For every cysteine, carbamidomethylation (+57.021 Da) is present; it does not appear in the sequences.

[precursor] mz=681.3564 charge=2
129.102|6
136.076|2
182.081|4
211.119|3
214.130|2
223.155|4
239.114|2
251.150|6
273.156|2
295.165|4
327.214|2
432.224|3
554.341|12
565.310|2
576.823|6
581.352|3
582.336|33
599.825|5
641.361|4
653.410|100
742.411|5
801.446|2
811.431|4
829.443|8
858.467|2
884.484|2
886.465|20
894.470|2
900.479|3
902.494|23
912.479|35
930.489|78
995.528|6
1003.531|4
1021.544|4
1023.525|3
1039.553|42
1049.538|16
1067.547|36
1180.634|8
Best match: LLREETSTHLY
Posterior probability: 99%
Mods: none | Monoisotopic mass: 1360.6987 Da | Precursor mass error: -0.3 ppm | Backbone bonds with an ion: 6 of 10 | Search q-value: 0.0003 | Protein match: WD_REPEATS_REGION domain-containing protein (CELE_Y111B2A.12, E0R7L2) | Protein's organism: Caenorhabditis elegans
Identified fragments: 930.489 is b8; 1039.553 is a9; 1067.547 is b9; 912.479 is b8-H2O; 902.494 is a8; 1049.538 is b9-H2O; 829.443 is b7; 1180.634 is b10; 251.150 is internal HL; 742.411 is b6; 223.155 is internal HL-CO; 811.431 is b7-H2O; 295.165 is y2; 641.361 is b5; 182.081 is y1; 432.224 is y3; 211.119 is internal TH-CO; 136.076 is Imm-Y; 801.446 is a7; 239.114 is internal TH

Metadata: The sample is from Caenorhabditis elegans. The study asks whether the disordered C-terminal domain of the synaptonemal complex protein SYP-4 carries phosphorylation sites that regulate meiotic crossovers in C. elegans. HA-tagged SYP-4 was immunoprecipitated from meiotic nuclei of synchronised young adults (three biological replicates; two trypsin-digested, one chymotrypsin-digested) and analysed for phosphosites. There are no treatment or genotype comparisons. Conditions of this sample: strain: syp-4::ha(ie29); gfp::cosa-1(meIs8); genotype: HA-tagged SYP-4, GFP-tagged COSA-1; material: meiotic nuclei from germline; time: young adult (48 hours after L1); medium: peptone-enriched nematode growth medium with E. coli OP50; treatment: bait: anti-HA antibody (SYP-4::HA); extract: anti-HA immunoprecipitation, in-gel digestion. Enzymatic digestion was performed using chymotrypsin.